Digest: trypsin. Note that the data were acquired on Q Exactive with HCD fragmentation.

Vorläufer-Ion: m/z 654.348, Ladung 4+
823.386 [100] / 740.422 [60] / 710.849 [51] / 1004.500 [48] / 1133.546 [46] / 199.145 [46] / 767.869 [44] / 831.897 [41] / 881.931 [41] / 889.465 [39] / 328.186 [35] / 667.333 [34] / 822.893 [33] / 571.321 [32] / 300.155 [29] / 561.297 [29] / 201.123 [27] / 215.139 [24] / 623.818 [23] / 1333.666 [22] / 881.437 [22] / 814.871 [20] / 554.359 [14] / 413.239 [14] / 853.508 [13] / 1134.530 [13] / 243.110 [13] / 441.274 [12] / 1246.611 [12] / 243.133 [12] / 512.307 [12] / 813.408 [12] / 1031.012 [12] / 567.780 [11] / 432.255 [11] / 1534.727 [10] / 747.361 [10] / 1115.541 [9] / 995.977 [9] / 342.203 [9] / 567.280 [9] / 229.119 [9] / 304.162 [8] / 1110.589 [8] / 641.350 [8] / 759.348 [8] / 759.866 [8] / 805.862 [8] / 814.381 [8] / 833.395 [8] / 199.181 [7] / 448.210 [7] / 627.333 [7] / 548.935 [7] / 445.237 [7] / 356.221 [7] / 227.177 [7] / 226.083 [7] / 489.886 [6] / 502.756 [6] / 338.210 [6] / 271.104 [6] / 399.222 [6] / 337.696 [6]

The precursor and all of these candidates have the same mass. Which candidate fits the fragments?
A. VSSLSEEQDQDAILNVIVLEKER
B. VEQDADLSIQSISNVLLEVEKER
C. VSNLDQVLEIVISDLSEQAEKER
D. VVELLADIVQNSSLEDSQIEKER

The peptide is VVELLADIVQNSSLEDSQIEKER (D). The counts of b and y ions that match are 4 for A, 4 for B, 3 for C and 26 for D.

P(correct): 0.99
Fragment ions:
199.145: b_2
199.181: int(LL-CO)
201.123: int(SL)
215.139: int(EL-CO)
227.177: int(LL)
229.119: int(VE)
243.110: int(QN)
243.133: int(EL)
300.155: int(LAD)
304.162: y_2
328.186: b_3
337.696: y_5 2+
338.210: int(ELL-H2O)
342.203: int(VEL)
356.221: int(ELL)
399.222: int(ADIV)
413.239: int(LLAD)
432.255: y_3
441.274: b_4
445.237: y_7 2+
502.756: y_8 2+
554.359: b_5
561.297: y_4
567.280: y_9 2+
567.780: y_9 2+ isotope
623.818: y_10 2+
667.333: y_11 2+
710.849: y_12 2+
740.422: b_7
759.348: y_13-NH3 2+
767.869: y_13 2+
822.893: y_14-H2O 2+
823.386: y_14-NH3 2+
831.897: y_14 2+
853.508: b_8
881.437: y_15 2+
881.931: y_15 2+ isotope
889.465: y_7
1004.500: y_8
1031.012: y_18 2+
1115.541: y_9-H2O
1133.546: y_9
1246.611: y_10
1333.666: y_11
1534.727: y_13